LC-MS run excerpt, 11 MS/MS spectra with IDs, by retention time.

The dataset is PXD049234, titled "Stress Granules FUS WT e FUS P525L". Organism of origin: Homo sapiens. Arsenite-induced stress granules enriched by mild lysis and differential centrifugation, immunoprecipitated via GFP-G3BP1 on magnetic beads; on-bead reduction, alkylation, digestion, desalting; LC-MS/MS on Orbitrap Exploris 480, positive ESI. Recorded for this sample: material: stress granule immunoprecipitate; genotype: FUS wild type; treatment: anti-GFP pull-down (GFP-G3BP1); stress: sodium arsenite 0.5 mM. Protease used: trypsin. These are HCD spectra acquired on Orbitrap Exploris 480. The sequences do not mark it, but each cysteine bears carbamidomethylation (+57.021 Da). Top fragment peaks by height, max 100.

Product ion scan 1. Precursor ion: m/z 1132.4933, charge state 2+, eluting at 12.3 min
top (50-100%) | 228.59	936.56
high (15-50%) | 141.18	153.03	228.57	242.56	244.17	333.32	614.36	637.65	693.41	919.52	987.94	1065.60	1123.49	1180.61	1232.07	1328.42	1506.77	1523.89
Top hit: SSDSDSDSSSEDEPPKNQKPK [good, 90%]
Modifications: none
Monoisotopic mass: 2262.9724 Da
Bonds covered: 6 of 20
Protein: Nucleolar and coiled-body phosphoprotein 1 (NOLC1, Q14978)
Residues: 166-186
Protein's organism: Homo sapiens
Order not fixed by the main ion series: S1-D3, S4-E11, P14-K16, N17-K19, P20-K21
Interpreted peaks: y8+ 936.56, precursor-H2O++ 1123.49, PPKNQK internal 693.41, y5+ 614.36, y2+ 244.17, y9+ 1065.60, y10+ 1180.61, b13+ 1328.42, y18++ 987.94, y8-NH3+ 919.52

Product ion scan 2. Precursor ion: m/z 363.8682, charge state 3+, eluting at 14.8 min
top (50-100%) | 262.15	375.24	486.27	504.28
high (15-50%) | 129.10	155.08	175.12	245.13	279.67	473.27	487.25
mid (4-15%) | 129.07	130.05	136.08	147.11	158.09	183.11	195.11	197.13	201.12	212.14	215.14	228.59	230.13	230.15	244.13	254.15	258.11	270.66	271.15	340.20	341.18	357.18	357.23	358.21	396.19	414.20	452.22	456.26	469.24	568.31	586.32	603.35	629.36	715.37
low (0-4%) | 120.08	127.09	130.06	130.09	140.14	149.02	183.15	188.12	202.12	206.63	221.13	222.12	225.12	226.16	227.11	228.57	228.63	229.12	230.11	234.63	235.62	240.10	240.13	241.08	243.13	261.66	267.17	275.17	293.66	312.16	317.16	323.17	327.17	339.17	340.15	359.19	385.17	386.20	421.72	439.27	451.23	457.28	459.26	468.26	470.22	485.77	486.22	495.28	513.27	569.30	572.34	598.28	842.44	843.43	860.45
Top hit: TKQEVEISR [firm, 99%]
Modifications: none
Monoisotopic mass: 1088.5826 Da
Bonds covered: 7 of 8
Protein: Ubiquitin carboxyl-terminal hydrolase 10 (USP10, Q14694)
Residues: 663-671
Protein's organism: Homo sapiens
Order not fixed by the main ion series: T1-K2
Interpreted peaks: y4+ 504.28, y3+ 375.24, y2+ 262.15, y4-H2O+ 486.27, y1+ 175.12, b4+ 487.25, y2-NH3+ 245.13, b4-H2O+ 469.24, b2+ 230.15, b3+ 358.21, y1-NH3+ 158.09, QE internal 258.11, b5+ 586.32, IS internal 201.12, y5+ 603.35, QEV internal 357.18, b2-H2O+ 212.14, y3-H2O+ 357.23, b5-H2O+ 568.31, b3-H2O+ 340.20, b3-NH3+ 341.18, b4++ 244.13, b6+ 715.37, EI-CO internal 215.14, IS-H2O internal 183.11, EV internal 229.12, QEVE internal 486.22, QE-CO internal 230.11, QE-H2O internal 240.10, EI-H2O internal 225.12, y3++ 188.12, y7-H2O++ 421.72, a4+ 459.26, y7+ 860.45, KQE internal 386.20, EI internal 243.13, b4-NH3+ 470.22, y8-H2O++ 485.77, b4-NH3++ 235.62, b5-NH3+ 569.30, y7-H2O+ 842.44, b5++ 293.66, QEV-H2O internal 339.17, y7-NH3+ 843.43

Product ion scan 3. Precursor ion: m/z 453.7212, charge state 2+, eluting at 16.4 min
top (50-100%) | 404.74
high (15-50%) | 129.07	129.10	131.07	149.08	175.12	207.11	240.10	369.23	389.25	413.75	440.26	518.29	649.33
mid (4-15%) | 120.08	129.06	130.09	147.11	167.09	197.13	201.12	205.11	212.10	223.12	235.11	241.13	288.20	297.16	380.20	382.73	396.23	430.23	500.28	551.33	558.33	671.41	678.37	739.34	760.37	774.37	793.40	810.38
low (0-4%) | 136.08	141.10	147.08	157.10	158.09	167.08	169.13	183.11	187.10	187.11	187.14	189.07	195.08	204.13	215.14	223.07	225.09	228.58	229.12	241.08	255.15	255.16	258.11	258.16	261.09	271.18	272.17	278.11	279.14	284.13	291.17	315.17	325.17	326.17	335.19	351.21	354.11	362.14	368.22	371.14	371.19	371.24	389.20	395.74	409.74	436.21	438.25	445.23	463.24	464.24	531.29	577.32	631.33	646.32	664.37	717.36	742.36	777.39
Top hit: EQMETIR [firm, 99%]
Modifications: none
Monoisotopic mass: 905.4277 Da
Bonds covered: 6 of 6
Protein: Probable ATP-dependent RNA helicase DDX41 (DDX41, Q9UJV9)
Residues: 305-311
Protein's organism: Homo sapiens
Order not fixed by the main ion series: none
Interpreted peaks: y5+ 649.33, y1+ 175.12, y4+ 518.29, b2-H2O+ 240.10, y3+ 389.25, y4-H2O+ 500.28, y6-NH3+ 760.37, y2+ 288.20, y6-H2O++ 380.20, b2+ 258.11, y1-NH3+ 158.09, y5-H2O+ 631.33, b2-NH3+ 241.08, y3-H2O+ 371.24, b3-H2O+ 371.14, y6+ 777.39, y2-NH3+ 271.18, y6++ 389.20, y5++ 325.17, MET internal 362.14

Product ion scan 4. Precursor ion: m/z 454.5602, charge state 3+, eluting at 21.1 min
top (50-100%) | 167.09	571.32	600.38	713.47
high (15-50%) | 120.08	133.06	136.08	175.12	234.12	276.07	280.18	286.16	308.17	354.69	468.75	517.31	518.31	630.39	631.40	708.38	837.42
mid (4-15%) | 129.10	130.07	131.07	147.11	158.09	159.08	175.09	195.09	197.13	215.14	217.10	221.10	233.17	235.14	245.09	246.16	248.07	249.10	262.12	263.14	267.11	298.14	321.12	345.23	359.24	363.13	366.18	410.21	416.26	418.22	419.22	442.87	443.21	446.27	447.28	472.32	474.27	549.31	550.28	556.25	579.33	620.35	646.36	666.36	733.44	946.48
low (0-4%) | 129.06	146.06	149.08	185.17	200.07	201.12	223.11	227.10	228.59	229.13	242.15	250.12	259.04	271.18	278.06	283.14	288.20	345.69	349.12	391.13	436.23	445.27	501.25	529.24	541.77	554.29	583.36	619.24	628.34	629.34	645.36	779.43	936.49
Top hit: NFYVEHPEVAR with an M+1 precursor [good, 90%]
Modifications: none
Monoisotopic mass: 1359.6571 Da
Bonds covered: 9 of 10
Order not fixed by the main ion series: N1-F2
Interpreted peaks: y5+ 571.32, Imm-F 120.08, Imm-Y 136.08, y1+ 175.12, a2+ 234.12, y6++ 354.69, y6+ 708.38, y7+ 837.42, y8++ 468.75, y5++ 286.16, y9++ 550.28, y7++ 419.22, y4+ 474.27, VEH internal 366.18, y3+ 345.23, y7-H2O++ 410.21, y1-NH3+ 158.09, b2+ 262.12, b2-NH3+ 245.09, y2+ 246.16, y6-H2O++ 345.69, YVEH internal 529.24, y2-NH3+ 229.13, y8+ 936.49, y9-NH3++ 541.77, y5-NH3+ 554.29

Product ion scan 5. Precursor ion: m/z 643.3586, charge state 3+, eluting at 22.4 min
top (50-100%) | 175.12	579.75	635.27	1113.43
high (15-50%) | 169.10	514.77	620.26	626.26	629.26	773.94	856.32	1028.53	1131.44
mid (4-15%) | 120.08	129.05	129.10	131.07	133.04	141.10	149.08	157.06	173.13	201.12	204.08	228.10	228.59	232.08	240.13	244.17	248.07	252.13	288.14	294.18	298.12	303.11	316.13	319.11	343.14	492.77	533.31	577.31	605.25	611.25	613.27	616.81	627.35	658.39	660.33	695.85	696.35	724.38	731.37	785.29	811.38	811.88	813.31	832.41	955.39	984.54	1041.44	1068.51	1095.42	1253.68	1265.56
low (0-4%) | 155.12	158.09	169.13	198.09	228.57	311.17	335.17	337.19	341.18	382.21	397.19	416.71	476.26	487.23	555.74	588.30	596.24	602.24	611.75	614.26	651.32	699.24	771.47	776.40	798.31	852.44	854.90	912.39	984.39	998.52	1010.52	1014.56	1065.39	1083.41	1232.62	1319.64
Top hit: AAPAAPPVPAANEIATNKPK [good, 90%]
Modifications: none
Monoisotopic mass: 1927.0527 Da
Bonds covered: 9 of 19
Protein: Trophinin (TRO, Q12816)
Residues: 82-101
Protein's organism: Homo sapiens
Order not fixed by the main ion series: A1-P3, P6-V8, P9-A11, N12-E13, T16-K18, P19-K20
Interpreted peaks: y15++ 773.94, b3+ 240.13, y12+ 1253.68, y12++ 627.35, y1-H2O+ 129.10, y6+ 658.39, y5++ 294.18, y2+ 244.17, b4+ 311.17, y7+ 771.47, b5+ 382.21, y9+ 1014.56

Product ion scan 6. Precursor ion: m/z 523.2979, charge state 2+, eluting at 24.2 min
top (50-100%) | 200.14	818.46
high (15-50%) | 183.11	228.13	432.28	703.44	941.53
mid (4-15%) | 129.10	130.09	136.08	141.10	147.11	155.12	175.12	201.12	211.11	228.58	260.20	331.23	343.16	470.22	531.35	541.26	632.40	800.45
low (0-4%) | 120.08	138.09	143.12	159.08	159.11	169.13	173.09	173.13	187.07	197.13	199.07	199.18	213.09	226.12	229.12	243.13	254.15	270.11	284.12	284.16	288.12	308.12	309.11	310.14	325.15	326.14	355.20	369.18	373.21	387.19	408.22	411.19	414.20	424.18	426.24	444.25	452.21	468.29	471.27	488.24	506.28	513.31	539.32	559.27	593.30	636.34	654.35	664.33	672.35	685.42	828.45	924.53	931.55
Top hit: NLDATVTALK [firm, 99%]
Modifications: none
Monoisotopic mass: 1044.5815 Da
Bonds covered: 9 of 9
Protein: Centrosomal protein of 152 kDa (CEP152, O94986)
Residues: 380-389
Protein's organism: Homo sapiens
Order not fixed by the main ion series: none
Interpreted peaks: a2+ 200.14, y8+ 818.46, y7+ 703.44, b2+ 228.13, TV-H2O internal 183.11, y4+ 432.28, y6+ 632.40, y1+ 147.11, y1-H2O+ 129.10, y5+ 531.35, y3+ 331.23, y2+ 260.20, b2-NH3+ 211.11, TV internal 201.12, y8-H2O+ 800.45, y1-NH3+ 130.09, b3+ 343.16, DAT internal 288.12, LD internal 229.12, y9+ 931.55, DAT-H2O internal 270.11, ATVT internal 373.21, b3-NH3+ 326.14, TV-CO internal 173.13, AT internal 173.09, b3-H2O+ 325.15, DATV internal 387.19, y7-H2O+ 685.42, DA-CO internal 159.08, DA internal 187.07, b4+ 414.20

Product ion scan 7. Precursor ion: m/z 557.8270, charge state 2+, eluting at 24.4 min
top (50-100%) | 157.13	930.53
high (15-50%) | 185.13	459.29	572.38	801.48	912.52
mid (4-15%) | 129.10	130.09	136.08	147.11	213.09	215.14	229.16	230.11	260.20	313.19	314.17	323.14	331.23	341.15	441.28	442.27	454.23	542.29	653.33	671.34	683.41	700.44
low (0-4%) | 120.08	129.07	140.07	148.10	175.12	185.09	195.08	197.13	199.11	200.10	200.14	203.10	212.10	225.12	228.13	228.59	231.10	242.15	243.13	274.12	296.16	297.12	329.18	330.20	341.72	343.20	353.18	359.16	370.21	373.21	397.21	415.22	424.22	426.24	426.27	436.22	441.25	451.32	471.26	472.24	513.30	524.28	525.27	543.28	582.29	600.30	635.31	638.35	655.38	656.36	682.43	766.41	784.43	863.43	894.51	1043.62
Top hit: ALETQIQALK [firm, 99%]
Modifications: none
Monoisotopic mass: 1113.6394 Da
Bonds covered: 9 of 9
Protein: Centrosomal protein of 152 kDa (CEP152, O94986)
Residues: 310-319
Protein's organism: Homo sapiens
Order not fixed by the main ion series: none
Interpreted peaks: a2+ 157.13, y8+ 930.53, b2+ 185.13, y7+ 801.48, y5+ 572.38, y8-H2O+ 912.52, y4+ 459.29, y1+ 147.11, y3+ 331.23, y6+ 700.44, ETQ-H2O internal 341.15, y1-NH3+ 130.09, y1-H2O+ 129.10, TQ internal 230.11, IQA internal 313.19, y2+ 260.20, y4-NH3+ 442.27, y6-NH3+ 683.41, y4-H2O+ 441.28, b3+ 314.17, LE-CO internal 215.14, ET-H2O internal 213.09, ETQ internal 359.16, LE internal 243.13, QI internal 242.15, y9-H2O++ 513.30, LETQ internal 472.24, b5-H2O+ 525.27, TQI internal 343.20, TQIQ internal 471.26, b7+ 784.43, b7-H2O+ 766.41, b5+ 543.28, ET internal 231.10, QA internal 200.10, y9+ 1043.62, QIQA internal 441.25, TQ-H2O internal 212.10, b4+ 415.22, b4-H2O+ 397.21, IQAL internal 426.27, QIQ internal 370.21, LE-H2O internal 225.12, ET-CO internal 203.10, b6-H2O+ 638.35, b6+ 656.36, b3-H2O+ 296.16

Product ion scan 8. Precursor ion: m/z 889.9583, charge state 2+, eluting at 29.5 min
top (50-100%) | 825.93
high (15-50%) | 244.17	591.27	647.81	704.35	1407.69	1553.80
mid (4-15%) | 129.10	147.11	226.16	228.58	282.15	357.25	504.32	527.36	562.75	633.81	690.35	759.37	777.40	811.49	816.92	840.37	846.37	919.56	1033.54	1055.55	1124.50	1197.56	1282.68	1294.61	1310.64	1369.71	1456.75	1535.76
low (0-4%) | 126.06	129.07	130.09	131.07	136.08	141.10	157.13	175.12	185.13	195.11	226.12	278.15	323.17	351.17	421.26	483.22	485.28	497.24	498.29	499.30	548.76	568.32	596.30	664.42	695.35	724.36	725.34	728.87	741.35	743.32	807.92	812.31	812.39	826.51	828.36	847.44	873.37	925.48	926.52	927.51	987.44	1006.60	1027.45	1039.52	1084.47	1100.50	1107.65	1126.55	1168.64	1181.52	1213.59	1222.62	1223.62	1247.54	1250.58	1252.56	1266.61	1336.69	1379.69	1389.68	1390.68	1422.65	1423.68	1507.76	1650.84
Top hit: GAPPSSNIEDFHGLLPK [firm, 99%]
Modifications: none
Monoisotopic mass: 1777.8999 Da
Bonds covered: 13 of 16
Protein: Matrin-3 (MATR3, P43243)
Residues: 271-287
Protein's organism: Homo sapiens
Order not fixed by the main ion series: G1-A2, E9-D10, G13-L14
Interpreted peaks: y15++ 825.93, y2+ 244.17, y14+ 1553.80, y14++ 777.40, y9+ 1055.55, y7+ 811.49, y2-H2O+ 226.16, y15-H2O++ 816.92, y13+ 1456.75, y3+ 357.25, y1-H2O+ 129.10, y5+ 527.36, PPS internal 282.15, y1+ 147.11, b15+ 1535.76, b15-H2O++ 759.37, y12+ 1369.71, y11+ 1282.68, y10+ 1168.64, b3+ 226.12, y6+ 664.42, b14+ 1422.65, PPSSNI internal 596.30, PPSSN internal 483.22, b6+ 497.24, y13++ 728.87, b2+ 129.07, y1-NH3+ 130.09, HGLL internal 421.26, PP internal 195.11, y15+ 1650.84, b4+ 323.17, a15+ 1507.76, b8+ 724.36, b12+ 1252.56

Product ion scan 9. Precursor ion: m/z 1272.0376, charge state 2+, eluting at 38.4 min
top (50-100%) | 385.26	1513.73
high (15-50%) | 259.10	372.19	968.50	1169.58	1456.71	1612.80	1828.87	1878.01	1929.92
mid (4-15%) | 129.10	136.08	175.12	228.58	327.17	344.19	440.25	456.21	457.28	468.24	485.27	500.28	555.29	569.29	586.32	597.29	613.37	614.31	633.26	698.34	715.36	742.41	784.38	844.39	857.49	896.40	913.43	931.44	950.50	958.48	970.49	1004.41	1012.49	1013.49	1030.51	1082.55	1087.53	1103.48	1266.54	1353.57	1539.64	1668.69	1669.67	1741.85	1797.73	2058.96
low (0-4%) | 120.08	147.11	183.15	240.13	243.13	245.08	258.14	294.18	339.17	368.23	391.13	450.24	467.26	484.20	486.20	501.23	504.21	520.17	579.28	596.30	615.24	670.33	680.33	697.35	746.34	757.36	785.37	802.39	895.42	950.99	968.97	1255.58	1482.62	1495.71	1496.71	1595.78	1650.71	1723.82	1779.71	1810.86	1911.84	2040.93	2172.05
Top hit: IGSMDELEEGESYVCSSDNFFK [good, 90%]
Modifications: only the fixed ones
Monoisotopic mass: 2542.0516 Da
Bonds covered: 16 of 21
Protein: Neuronal migration protein doublecortin (DCX, O43602)
Residues: 113-134
Protein's organism: Homo sapiens
Order not fixed by the main ion series: I1-S3, M4-D5, S17-D18, N19-F20
Interpreted peaks: b9+ 1004.41, b14+ 1539.64, y1-H2O+ 129.10, y11+ 1353.57, y15+ 1797.73, y14+ 1668.69, y7+ 844.39, y9+ 1103.48, Imm-Y 136.08, y10+ 1266.54, y4+ 555.29, b6+ 633.26, y6+ 757.36, y2+ 294.18, b3+ 258.14, y12+ 1482.62, y1+ 147.11, y15-H2O+ 1779.71, b6-H2O+ 615.24, b3-H2O+ 240.13, b7+ 746.34, Imm-F 120.08, b5-H2O+ 486.20, b5+ 504.21
Probable second peptide in the scan: SGNLLETSEVGWTSNPEELDPIR (2+, m/z 1272.12): y1+ 175.12, b3+ 259.10, b4+ 372.19, y3+ 385.26, b5+ 485.27, y4+ 500.28, y5+ 613.37, b6+ 614.31, b7+ 715.36, y6+ 742.41, b8+ 802.39, b9+ 931.44, y8+ 968.50, b10+ 1030.51, y9+ 1082.55, b11+ 1087.53, y10+ 1169.58, y12+ 1456.71, y13+ 1513.73, y14+ 1612.80, y15+ 1741.85, y16+ 1828.87, y17+ 1929.92, y18+ 2058.96, y19+ 2172.05

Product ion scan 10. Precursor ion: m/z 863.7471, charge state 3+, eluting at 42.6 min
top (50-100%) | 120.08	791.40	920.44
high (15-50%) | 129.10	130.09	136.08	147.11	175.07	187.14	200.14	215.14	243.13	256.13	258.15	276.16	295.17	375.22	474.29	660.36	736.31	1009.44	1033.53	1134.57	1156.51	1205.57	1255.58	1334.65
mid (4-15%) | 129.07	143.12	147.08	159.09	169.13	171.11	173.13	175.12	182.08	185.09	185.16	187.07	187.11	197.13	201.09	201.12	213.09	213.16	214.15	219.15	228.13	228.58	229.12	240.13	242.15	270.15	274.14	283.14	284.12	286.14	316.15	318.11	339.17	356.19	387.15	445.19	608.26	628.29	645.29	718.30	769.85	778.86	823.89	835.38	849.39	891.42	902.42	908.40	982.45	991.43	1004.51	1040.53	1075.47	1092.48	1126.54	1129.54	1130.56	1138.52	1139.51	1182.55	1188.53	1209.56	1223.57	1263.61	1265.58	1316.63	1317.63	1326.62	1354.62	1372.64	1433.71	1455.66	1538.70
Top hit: SSVFDEDKTFVAETLEMGEVVEK [firm, 99%]
Modifications: none
Monoisotopic mass: 2588.2204 Da
Bonds covered: 16 of 22
Protein: A-kinase anchor protein 9 (AKAP9, Q99996)
Residues: 914-936
Protein's organism: Homo sapiens
Order not fixed by the main ion series: F4-K8, G18-E19
Interpreted peaks: Imm-F 120.08, y8+ 920.44, y7+ 791.40, y6+ 660.36, b3-H2O+ 256.13, y1-H2O+ 129.10, y1+ 147.11, b11+ 1255.58, y9+ 1033.53, y2+ 276.16, y10+ 1134.57, y3+ 375.22, b10+ 1156.51, TL-CO internal 187.14, y2-H2O+ 258.15, y12+ 1334.65, LE internal 243.13, TL internal 215.14, y1-NH3+ 130.09, b2+ 175.07, y4+ 474.29, b9+ 1009.44, y8-H2O+ 902.42, b3+ 274.14, VA internal 171.11, GEV internal 286.14, b12+ 1326.62, AE internal 201.09, y11+ 1263.61, a2+ 147.08, EV internal 229.12, VA-CO internal 143.12, EV-CO internal 201.12, TL-H2O internal 197.13, y13+ 1433.71, GE internal 187.07, b9-H2O+ 991.43, b14-H2O+ 1538.70, b14-H2O++ 769.85, y12-NH3+ 1317.63, SV internal 187.11, EMG internal 318.11, b16-NH3++ 891.42, b8+ 908.40, b13+ 1455.66, b14++ 778.86, b11++ 628.29

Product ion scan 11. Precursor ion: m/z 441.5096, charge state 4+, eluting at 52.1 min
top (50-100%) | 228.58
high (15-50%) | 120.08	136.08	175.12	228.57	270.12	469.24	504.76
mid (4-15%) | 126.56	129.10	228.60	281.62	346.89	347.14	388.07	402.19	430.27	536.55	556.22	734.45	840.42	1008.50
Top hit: KAAHSAELEAVLLALAR [good, 90%]
Modifications: none
Monoisotopic mass: 1762.0101 Da
Bonds covered: 4 of 16
Protein: Pericentrin (PCNT, O95613)
Residues: 1884-1900
Protein's organism: Homo sapiens
Order not fixed by the main ion series: K1-E9, V11-L13, A14-A16
Interpreted peaks: b10++ 504.76, b9++ 469.24, y1+ 175.12, b10+ 1008.50, y4+ 430.27